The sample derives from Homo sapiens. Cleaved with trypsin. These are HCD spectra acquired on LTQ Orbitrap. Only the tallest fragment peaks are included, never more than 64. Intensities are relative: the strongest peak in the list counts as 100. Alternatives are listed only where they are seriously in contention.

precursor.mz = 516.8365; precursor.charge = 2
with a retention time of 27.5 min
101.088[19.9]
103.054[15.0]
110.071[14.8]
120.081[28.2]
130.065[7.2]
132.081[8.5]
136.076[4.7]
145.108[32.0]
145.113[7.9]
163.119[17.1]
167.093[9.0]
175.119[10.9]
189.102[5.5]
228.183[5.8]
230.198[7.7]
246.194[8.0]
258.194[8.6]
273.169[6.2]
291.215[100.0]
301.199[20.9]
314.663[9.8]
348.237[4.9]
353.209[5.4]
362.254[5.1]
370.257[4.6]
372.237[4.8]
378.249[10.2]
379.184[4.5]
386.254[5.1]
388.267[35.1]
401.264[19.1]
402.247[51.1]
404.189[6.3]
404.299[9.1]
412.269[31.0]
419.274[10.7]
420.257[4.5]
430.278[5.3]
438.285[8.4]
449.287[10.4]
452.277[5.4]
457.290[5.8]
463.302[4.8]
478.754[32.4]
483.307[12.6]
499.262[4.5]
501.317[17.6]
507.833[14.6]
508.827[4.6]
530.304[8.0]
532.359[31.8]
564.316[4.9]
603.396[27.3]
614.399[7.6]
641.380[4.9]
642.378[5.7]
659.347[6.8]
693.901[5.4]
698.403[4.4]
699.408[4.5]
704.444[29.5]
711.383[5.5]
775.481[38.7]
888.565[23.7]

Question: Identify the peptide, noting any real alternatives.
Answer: (itraq4)-LATALQK(itraq4) (99%)

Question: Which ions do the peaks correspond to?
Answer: 145.108: cleaved tag, 230.198: a1, 258.194: b1, 291.215: y1, 401.264: y2-H2O, 402.247: y2-NH3, 412.269: b3-H2O, 419.274: y2, 430.278: b3, 483.307: b4-H2O, 501.317: b4, 507.833: precursor-H2O 2+, 532.359: y3, 603.396: y4, 614.399: b5, 704.444: y5, 775.481: y6